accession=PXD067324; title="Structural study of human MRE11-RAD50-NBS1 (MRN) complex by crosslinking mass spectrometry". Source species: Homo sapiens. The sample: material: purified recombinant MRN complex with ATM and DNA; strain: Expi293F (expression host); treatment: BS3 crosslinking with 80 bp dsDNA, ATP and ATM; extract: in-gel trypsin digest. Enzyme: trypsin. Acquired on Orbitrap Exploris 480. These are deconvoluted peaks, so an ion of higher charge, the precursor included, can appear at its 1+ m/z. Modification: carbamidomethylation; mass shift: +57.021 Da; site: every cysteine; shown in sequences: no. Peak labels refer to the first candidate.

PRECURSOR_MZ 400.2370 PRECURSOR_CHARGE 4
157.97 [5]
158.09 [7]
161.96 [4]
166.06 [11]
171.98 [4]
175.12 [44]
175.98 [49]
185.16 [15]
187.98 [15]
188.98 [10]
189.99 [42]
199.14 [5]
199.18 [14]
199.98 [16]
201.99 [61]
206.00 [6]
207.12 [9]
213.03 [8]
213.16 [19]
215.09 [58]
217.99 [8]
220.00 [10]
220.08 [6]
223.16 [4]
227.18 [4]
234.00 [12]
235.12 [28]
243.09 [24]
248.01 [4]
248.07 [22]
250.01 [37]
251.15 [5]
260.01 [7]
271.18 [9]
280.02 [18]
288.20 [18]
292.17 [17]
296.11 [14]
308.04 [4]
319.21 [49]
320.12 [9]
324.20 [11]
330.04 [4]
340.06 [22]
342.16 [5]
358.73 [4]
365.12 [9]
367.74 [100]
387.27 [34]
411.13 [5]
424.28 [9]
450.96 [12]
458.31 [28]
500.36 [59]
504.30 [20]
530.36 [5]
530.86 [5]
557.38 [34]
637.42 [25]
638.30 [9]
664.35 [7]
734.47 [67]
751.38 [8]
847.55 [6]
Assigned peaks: 367.74 = y6++ | 734.47 = y6 | 500.36 = y4 | 319.21 = y5++ | 175.12 = y1 | 387.27 = y3 | 235.12 = internal PH | 637.42 = y5 | 248.07 = b2 | 504.30 = y12+++ | 213.16 = internal VL | 288.20 = y2 | 292.17 = internal YK | 185.16 = internal VL-CO | 199.18 = internal LI-CO | 450.96 = y11+++ | 424.28 = y7++ | 207.12 = internal PH-CO | 271.18 = y2-NH3 | 638.30 = b5 | 751.38 = b6 | 158.09 = y1-NH3 | 847.55 = y7 | 220.08 = a2 | 251.15 = internal HL | 530.86 = y9++ 13C | 411.13 = b3 | 530.36 = y9++ | 223.16 = internal HL-CO | 227.18 = internal LI
First choice: SCYKVLIPHLVIR (confidence 99%)
PTMs: only the fixed ones; Theoretical neutral mass: 1596.9174 Da; Share of listed intensity explained: 53%; Cleavages seen: 12 of 12; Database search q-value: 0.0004; Source protein: Serine-protein kinase ATM (ATM, Q13315); Residues: 1250-1262; Species: Homo sapiens; Observed mass: 1596.919 Da; Order taken from the database: none